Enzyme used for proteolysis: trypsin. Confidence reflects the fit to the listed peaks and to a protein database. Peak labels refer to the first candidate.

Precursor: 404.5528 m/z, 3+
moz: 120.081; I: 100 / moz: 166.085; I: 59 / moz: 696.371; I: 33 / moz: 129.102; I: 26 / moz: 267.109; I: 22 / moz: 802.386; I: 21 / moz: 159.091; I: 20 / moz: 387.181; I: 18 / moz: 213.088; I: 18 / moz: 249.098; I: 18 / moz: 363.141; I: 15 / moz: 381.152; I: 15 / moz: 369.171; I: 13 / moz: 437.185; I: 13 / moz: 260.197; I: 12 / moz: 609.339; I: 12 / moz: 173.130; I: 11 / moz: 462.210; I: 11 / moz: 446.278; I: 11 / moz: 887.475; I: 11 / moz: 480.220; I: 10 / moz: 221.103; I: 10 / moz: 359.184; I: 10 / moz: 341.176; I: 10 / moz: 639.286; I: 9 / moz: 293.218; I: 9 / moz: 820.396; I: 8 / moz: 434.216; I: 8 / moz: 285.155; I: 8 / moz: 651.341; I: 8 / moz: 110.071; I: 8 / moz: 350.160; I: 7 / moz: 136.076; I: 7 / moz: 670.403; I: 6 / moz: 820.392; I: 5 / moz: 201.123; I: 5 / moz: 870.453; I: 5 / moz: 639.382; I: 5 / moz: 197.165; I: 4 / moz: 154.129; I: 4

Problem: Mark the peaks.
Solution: 110.071: H immonium, 120.081: F immonium, 166.085: y1+, 213.088: internal PD, 249.098: b2-H2O+, 267.109: b2+, 363.141: b3-H2O+, 381.152: b3+, 462.210: b4-H2O+, 480.220: b4+, 802.386: b7-H2O+, 820.396: b7+

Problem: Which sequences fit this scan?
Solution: {"EHNVKPDILF": "confident, 99%"}

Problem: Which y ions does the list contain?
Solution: y1.